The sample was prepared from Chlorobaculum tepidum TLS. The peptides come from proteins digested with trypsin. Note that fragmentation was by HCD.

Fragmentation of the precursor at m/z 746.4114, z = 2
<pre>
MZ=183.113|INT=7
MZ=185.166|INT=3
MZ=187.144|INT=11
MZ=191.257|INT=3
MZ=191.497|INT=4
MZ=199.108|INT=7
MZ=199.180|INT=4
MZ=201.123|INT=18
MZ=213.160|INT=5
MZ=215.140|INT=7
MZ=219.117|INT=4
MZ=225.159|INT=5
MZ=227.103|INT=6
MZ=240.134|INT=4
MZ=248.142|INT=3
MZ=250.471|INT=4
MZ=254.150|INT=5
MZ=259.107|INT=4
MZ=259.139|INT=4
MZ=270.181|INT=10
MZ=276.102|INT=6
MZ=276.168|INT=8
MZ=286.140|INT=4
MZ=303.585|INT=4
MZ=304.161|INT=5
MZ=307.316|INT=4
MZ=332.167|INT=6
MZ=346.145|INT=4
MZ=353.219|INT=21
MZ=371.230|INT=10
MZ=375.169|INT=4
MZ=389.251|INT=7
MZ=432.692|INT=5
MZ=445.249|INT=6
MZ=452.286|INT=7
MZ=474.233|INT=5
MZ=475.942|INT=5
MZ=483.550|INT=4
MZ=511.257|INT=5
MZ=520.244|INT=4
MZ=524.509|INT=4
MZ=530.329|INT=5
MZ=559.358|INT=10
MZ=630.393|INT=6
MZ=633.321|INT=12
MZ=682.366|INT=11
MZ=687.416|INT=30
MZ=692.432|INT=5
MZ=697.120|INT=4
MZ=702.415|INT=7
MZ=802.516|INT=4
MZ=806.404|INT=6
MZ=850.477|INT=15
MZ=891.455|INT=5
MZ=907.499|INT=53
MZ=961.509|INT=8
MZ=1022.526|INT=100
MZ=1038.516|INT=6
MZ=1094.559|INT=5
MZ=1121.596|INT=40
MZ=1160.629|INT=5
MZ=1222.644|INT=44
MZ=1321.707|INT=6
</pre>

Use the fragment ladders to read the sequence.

From precursor m/z 746.4114 and charge 2+, the neutral mass comes to 1490.808 Da.

y fragments, read from the C-terminus, starting with one water and one proton (19.018):
y2 276.168: +257.150 = a gap that may be E + K, or R + T (this step gives no order)
y3 389.251: +113.083 = L/I
y5 559.358: +170.107 = a gap that may be A + V, or G + L/I (this step gives no order)
y6 630.393: +71.035 = A
y7 687.416: +57.023 = G
y8 850.477: +163.061 = Y
y9 907.499: +57.022 = G
y10 1022.526: +115.027 = D
y11 1121.596: +99.070 = V
y12 1222.644: +101.048 = T
y13 1321.707: +99.063 = V
Delta (MH+ - last y): 170.11 = a gap that may be A + V, or G + L/I (this step gives no order)

The b-ion series, read from the N-terminus, with a start of 1.007 (one proton):
b 270.181: +269.174 = a gap that may be L/I + R (this step gives no order)
b 371.230: +101.049 = T

Partial sequence: <170.11>VTVDGYGA<170.107>L<257.150>. Any L could be I.

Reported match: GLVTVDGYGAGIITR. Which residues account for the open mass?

GL accounts for the 170.11 gap (calc. 170.106).
GI accounts for the 170.107 gap (calc. 170.106).
TR accounts for the 257.150 gap (calc. 257.149).
The whole peptide comes to 1490.809 Da, against 1490.808 measured.

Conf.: 99%
Ion assignments: {"1022.526": "y_10", "907.499": "y_9", "1222.644": "y_12", "1121.596": "y_11", "687.416": "y_7", "353.219": "b_4-H2O", "201.123": "int VT", "850.477": "y_8", "187.144": "int IT-CO", "559.358": "y_5", "371.230": "b_4", "270.181": "b_3", "276.168": "y_2", "389.251": "y_3", "452.286": "b_5-H2O", "215.140": "int IT", "183.113": "int VT-H2O", "630.393": "y_6", "1321.707": "y_13", "445.249": "y_9-H2O++", "213.160": "int LV", "259.139": "y_2-NH3", "185.166": "int LV-CO"}